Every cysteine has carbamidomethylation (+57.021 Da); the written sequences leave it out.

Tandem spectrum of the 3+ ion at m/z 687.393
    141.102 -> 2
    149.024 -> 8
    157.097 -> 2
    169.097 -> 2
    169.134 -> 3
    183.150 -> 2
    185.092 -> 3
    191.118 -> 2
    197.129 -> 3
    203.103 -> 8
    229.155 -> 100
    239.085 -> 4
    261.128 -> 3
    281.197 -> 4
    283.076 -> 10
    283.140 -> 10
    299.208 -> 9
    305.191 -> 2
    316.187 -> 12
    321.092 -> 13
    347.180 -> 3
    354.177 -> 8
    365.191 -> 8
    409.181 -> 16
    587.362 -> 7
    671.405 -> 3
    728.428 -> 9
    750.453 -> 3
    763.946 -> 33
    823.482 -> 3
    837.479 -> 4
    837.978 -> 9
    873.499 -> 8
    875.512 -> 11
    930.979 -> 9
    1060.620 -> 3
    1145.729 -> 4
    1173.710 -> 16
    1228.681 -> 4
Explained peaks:
* 229.155 = y2
* 763.946 = b14(2+)
* 1173.710 = b10
* 316.187 = y3
* 283.140 = int. PAN
* 728.428 = b13(2+)
* 299.208 = b3
* 354.177 = int. PANA
* 587.362 = b10(2+)
* 281.197 = b3-H2O
* 1228.681 = y12-H2O
* 837.479 = b15(2+)
* 1060.620 = b9
* 185.092 = int. SP
* 169.134 = int. PV-CO
* 671.405 = b12(2+)
* 197.129 = int. PV
* 141.102 = b3-H2O(2+)
* 169.097 = b2-NH3
* 157.097 = int. SP-CO
Top candidate: KGIPVYRFVLPANAFASPL
Posterior probability: 0.99
Alternatives: none close
Elemental formula: C100H154N24O23; Calculated monoisotopic mass: 2059.1619 Da; Share of listed intensity explained: 66%; Cleavages seen: 9 of 18; Protein: Platelet glycoprotein 4 (Cd36, Q08857); Taxon: Mus musculus; Neutral mass: 2059.157 Da

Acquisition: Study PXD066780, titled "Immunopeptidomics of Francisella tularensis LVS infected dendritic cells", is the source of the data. These are peptides measured without any protease digest. The experiment used Q Exactive as its mass spectrometer.